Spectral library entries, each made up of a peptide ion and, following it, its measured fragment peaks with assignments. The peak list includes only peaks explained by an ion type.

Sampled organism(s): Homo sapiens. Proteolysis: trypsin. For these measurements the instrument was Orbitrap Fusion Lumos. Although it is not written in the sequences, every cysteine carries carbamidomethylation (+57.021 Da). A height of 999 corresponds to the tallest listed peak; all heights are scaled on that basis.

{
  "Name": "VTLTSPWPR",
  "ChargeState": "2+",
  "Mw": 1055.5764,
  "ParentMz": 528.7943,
  "mz_array": [159.090,173.128,175.118,183.112,187.143,197.128,201.123,215.138,255.145,272.171,278.155,296.197,312.667,321.672,555.305,642.336,743.384,838.449,856.467,957.515],
  "intensity_array": [58,407,156,208,180,66,427,157,66,128,65,169,51,54,617,564,999,60,875,341],
  "ion": ["imm(W)","a2","y1","b2-H2O","TL-CO internal","TL-H2O internal","b2","TL internal","y2-NH3","y2","y4²⁺","b3-H2O","y5-H2O²⁺","y5²⁺","y4","y5","y6","y7-H2O","y7","y8"]
}
Chance of being right: 99%